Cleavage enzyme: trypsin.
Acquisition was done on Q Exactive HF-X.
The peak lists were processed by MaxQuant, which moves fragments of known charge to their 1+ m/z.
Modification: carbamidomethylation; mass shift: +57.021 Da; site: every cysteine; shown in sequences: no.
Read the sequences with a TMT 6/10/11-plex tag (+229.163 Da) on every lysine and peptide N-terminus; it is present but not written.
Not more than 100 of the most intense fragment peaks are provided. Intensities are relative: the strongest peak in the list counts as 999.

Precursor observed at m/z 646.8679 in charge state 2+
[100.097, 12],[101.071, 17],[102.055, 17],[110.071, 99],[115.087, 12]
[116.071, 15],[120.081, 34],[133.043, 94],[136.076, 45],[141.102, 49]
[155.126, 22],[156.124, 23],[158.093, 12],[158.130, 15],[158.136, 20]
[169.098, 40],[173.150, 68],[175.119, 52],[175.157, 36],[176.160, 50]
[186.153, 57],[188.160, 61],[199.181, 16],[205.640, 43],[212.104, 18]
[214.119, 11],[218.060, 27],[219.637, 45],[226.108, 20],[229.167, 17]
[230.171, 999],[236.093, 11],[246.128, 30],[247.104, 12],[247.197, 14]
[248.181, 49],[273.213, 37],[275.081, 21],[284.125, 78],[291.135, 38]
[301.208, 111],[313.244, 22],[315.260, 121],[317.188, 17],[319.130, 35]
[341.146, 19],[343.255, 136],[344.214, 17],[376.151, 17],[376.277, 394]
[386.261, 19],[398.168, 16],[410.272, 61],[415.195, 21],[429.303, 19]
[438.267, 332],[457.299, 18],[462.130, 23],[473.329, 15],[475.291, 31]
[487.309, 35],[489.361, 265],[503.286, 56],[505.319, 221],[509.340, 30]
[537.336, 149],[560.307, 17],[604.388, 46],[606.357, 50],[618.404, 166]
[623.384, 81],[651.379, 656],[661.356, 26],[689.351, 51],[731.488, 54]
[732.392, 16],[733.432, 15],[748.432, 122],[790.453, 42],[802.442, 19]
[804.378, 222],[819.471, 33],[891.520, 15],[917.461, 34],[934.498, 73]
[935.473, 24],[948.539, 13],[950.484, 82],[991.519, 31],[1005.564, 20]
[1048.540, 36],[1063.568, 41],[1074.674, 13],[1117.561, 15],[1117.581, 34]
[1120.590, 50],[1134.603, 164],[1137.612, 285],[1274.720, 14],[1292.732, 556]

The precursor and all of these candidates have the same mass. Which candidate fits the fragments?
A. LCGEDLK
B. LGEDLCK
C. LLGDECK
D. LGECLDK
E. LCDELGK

Option A: LCGEDLK.

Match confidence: 99%
Matched peaks: immonium E 102.06, immonium C(cam) 133.04, whole tag 230.17, a1 315.26, b1 343.26, y1 376.28, a2 475.29, y2 489.36, b2 503.29, b3 560.31, y3 604.39, a4 661.36, b4 689.35, y4 733.43, y5 790.45, b5 804.38, b6 917.46, y6 950.48, precursor 1292.73